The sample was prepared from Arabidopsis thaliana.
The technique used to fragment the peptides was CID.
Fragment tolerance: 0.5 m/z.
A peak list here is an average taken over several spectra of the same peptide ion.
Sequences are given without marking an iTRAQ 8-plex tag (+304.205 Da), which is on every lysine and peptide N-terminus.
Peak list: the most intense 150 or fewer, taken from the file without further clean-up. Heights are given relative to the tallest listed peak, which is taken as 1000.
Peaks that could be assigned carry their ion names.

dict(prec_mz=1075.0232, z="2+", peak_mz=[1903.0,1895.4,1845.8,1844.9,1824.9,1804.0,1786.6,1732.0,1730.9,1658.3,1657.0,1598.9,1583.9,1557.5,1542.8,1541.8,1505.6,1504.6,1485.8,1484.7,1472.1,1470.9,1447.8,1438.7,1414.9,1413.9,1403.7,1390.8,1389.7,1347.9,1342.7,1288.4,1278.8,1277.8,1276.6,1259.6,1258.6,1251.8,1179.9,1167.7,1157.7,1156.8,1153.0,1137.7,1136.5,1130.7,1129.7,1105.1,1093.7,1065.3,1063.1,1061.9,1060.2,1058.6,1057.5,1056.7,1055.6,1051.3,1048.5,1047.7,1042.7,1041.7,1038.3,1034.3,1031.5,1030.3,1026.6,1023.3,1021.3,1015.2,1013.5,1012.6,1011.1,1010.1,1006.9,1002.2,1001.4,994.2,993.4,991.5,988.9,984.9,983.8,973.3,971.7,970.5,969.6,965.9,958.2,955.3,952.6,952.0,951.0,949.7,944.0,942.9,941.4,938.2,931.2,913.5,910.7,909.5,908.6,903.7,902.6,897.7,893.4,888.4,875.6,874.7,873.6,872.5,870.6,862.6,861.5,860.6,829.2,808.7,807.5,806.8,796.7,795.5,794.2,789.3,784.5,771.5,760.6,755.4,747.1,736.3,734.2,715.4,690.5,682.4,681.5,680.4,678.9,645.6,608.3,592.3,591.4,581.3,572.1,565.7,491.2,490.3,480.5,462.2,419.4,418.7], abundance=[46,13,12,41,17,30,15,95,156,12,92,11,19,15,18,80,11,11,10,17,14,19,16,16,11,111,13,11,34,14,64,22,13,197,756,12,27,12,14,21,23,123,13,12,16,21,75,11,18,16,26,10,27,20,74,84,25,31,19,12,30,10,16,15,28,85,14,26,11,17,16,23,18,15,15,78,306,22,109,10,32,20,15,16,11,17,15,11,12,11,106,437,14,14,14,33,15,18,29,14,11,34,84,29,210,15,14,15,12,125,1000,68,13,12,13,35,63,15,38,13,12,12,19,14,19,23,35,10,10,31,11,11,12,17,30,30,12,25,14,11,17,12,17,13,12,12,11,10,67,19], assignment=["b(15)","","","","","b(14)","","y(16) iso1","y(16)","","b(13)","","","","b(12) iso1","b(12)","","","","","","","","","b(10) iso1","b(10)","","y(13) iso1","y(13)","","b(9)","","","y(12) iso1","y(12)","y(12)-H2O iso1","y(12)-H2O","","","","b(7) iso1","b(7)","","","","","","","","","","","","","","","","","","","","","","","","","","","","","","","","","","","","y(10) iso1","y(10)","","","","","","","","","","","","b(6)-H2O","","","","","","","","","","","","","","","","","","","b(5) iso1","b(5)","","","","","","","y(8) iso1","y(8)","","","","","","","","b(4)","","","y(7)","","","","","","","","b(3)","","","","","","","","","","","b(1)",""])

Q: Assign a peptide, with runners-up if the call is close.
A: NPEDIPWGEAGADFVVE [99%]